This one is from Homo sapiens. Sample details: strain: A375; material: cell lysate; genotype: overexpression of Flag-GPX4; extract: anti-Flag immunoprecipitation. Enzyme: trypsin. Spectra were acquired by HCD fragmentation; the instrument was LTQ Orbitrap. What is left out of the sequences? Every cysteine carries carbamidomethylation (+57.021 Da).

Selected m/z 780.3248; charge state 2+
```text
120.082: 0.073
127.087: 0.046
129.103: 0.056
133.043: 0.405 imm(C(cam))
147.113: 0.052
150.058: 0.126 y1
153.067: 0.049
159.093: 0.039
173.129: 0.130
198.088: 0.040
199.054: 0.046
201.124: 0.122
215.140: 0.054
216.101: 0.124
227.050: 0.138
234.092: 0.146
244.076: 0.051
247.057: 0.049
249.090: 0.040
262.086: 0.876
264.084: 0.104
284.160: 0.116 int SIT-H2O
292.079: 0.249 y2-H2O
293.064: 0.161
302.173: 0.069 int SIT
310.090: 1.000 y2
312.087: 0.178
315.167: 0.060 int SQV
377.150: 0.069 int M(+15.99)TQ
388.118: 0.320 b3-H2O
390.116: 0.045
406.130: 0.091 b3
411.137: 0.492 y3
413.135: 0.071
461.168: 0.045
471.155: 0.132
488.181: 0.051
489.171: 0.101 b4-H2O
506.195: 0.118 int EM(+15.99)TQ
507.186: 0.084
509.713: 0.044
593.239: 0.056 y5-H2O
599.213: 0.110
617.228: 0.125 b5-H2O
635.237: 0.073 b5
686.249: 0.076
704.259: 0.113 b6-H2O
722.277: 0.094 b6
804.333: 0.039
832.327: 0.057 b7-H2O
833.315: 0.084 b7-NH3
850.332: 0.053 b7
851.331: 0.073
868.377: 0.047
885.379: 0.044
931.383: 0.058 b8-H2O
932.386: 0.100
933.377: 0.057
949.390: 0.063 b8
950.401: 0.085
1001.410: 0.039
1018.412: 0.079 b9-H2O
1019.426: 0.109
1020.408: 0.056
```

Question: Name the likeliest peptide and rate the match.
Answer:
* EEM(+15.99)TQSQVSITCM - almost certain, 99%